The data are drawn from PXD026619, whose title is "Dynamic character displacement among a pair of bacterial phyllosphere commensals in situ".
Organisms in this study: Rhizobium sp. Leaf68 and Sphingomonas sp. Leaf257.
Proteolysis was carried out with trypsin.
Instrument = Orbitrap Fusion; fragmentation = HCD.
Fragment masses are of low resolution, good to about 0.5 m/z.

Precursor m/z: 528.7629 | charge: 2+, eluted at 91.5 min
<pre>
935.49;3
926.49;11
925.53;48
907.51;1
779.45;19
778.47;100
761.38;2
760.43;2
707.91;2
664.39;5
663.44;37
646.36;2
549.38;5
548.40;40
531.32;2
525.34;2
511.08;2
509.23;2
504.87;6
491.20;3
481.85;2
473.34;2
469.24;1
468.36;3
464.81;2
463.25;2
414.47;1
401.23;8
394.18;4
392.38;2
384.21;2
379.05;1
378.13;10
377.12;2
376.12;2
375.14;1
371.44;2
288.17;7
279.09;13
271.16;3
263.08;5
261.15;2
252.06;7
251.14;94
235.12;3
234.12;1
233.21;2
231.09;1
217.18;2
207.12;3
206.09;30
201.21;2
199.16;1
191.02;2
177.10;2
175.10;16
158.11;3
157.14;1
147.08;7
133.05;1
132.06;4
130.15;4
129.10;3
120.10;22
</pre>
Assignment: MFDDFLLR (confidence 99%)
Chemical formula: C49H73N11O13S | Calculated mass: 1055.5110 Da | Precursor error: +0.2 ppm | Matched intensity: 77% | Bond coverage: 7 of 7 | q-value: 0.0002 | Observed mass: 1055.511 Da
Marked peaks:
120.10 imm(F)
158.11 y1-NH3
175.10 y1
251.14 a2
271.16 y2-NH3
279.09 b2
288.17 y2
384.21 y3-NH3
394.18 b3
401.23 y3
491.20 b4-H2O
509.23 b4
531.32 y4-NH3
548.40 y4
549.38 y4 13C
663.44 y5
664.39 y5 13C
778.47 y6
779.45 y6 13C
925.53 y7
926.49 y7 13C